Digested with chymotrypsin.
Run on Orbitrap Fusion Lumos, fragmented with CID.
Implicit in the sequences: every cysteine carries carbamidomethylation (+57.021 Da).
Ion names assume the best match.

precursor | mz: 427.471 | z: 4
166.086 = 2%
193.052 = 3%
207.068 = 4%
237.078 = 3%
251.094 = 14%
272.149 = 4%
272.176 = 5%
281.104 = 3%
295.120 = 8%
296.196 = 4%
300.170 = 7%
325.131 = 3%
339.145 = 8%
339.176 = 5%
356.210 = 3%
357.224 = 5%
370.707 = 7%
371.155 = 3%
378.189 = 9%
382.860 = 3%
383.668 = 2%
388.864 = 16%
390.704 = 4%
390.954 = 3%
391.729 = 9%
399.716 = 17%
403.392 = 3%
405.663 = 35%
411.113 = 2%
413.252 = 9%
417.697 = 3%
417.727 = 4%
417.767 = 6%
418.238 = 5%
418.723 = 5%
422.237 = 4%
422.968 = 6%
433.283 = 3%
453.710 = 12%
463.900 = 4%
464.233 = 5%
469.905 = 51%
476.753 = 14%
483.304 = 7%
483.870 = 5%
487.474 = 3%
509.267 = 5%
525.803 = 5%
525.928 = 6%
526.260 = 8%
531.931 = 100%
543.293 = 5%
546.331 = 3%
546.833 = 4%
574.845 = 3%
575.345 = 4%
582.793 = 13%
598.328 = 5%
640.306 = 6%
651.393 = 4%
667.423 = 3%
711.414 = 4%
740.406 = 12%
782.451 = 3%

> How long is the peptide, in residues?
Residue count: 13.

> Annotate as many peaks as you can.
166.09 y(1), 272.15 b(4)++, 272.18 a(2), 300.17 b(2), 378.19 b(6)++, 388.86 y(9)+++, 422.97 parent-H2O++++, 469.91 y(11)+++, 476.75 y(7)++, 526.26 b(4)-NH3, 531.93 y(12)+++, 543.29 b(4), 582.79 y(9)++, 640.31 y(10)++

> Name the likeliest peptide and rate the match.
LWKDPDTFRPERF (confidence 0.99)

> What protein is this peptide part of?
Cytochrome P450 (CHLRE_01g027550v5, A0A2K3E6G3), residues 247 to 259.